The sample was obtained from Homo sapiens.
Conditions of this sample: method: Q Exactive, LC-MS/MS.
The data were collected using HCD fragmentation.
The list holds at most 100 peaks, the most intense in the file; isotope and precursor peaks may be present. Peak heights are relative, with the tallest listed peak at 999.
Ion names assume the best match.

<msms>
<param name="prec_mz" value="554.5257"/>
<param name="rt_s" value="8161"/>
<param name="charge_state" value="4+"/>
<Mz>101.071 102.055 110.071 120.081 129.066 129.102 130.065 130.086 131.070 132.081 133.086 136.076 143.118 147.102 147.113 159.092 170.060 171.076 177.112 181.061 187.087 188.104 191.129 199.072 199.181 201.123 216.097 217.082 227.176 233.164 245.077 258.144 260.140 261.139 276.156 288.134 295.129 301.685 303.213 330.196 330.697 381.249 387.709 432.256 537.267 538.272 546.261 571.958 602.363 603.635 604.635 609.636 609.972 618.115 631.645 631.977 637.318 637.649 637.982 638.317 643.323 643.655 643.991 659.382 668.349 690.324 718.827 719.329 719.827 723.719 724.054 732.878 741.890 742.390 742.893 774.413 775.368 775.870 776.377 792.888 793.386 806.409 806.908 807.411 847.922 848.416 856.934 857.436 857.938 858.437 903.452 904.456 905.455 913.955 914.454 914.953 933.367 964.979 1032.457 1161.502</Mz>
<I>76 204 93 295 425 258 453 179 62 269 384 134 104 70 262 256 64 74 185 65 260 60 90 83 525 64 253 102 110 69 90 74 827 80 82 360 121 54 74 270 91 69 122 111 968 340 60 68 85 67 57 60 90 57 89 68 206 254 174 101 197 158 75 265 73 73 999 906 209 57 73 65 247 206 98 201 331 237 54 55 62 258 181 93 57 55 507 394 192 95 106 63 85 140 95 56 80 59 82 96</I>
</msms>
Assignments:
147.113: y1
303.213: y2
432.256: y3
602.363: y5
301.685: y5(2+)
659.382: y6
330.196: y6(2+)
774.413: y7
387.709: y7(2+)
903.452: y8
668.349: y11(2+)
741.890: y12(2+)
806.409: y13(2+)
856.934: y14(2+)
913.955: y15(2+)
609.636: y15(3+)
643.323: y16(3+)
288.134: b2
690.324: b17(3+)
129.102: y1-H2O
130.086: y1-NH3
732.878: y12-H2O(2+)
847.922: y14-H2O(2+)
260.140: a2
102.055: immonium E
120.081: immonium F
136.076: immonium Y
159.092: immonium W
330.697: y6(2+)+i
609.972: y15(3+)+i
643.655: y16(3+)+i
643.991: y16(3+)+2i
742.390: y12(2+)+i
742.893: y12(2+)+2i
806.908: y13(2+)+i
807.411: y13(2+)+2i
857.436: y14(2+)+i
857.938: y14(2+)+2i
858.437: y14(2+)+3i
904.456: y8+i
914.454: y15(2+)+i
914.953: y15(2+)+2i
Peptide matches: {"TWTNTEFRYLEDGGLERK": "99%"}
Monoisotopic mass: 2214.0705 Da
Precursor error: +1.4 ppm
Intensity explained: 42%
Protein's organism: Homo sapiens
Stretches of unproven order: T1-W2, R8-L10, G14-L15